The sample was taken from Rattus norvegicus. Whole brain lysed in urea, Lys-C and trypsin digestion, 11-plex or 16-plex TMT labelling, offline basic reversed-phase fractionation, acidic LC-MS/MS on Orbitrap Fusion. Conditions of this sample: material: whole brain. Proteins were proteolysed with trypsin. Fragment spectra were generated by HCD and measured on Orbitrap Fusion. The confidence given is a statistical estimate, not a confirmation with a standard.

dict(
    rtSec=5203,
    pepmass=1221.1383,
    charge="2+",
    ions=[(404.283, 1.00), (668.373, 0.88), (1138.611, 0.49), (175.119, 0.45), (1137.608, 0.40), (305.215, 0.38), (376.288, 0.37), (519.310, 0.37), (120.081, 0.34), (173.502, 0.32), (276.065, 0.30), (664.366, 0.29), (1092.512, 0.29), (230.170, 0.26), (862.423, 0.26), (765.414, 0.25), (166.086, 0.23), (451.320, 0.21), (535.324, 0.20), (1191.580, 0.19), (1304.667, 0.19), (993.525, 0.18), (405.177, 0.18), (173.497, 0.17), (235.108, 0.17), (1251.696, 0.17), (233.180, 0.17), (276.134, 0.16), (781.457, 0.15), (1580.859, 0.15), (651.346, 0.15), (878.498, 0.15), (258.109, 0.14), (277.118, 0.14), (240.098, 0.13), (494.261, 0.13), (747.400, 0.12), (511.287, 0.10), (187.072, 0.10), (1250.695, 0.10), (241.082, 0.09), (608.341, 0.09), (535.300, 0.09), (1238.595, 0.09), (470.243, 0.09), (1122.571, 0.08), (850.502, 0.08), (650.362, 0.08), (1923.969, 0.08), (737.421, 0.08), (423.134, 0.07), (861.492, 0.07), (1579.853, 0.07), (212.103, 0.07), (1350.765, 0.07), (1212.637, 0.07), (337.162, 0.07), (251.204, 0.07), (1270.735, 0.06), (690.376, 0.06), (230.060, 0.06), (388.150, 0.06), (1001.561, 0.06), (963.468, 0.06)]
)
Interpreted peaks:
b1 404.28
y6 668.37
y10 isotope 1138.61
y1 175.12
y10 1137.61
cleaved tag 305.22
a1 376.29
b2 519.31
b8 1092.51
b6 862.42
b9 1191.58
b10 1304.67
y7 781.46
y6-NH3 651.35
int PPLAD 494.26
b5 747.40
int AD 187.07
y11 1250.70
int VLPC(+57.02) 470.24
y6-H2O 650.36
y14 1579.85
b4 690.38
b7 963.47
Proposed peptide: (+304.21)-VDNGGDTEVLPC(+57.02)VLPPLADR (prob. 99%)
Formula: C99[13C]7H174N26[15N]2O35S | Monoisotopic mass: 2440.2593 Da | Error: +1.1 ppm | Share of listed intensity explained: 52% | From protein: RCG45278, isoform CRA_a (Jcad, A6K9F8) | Protein positions: 1015-1034 | Residues the ladder does not order: N3-G4, P11-V13, P15-D19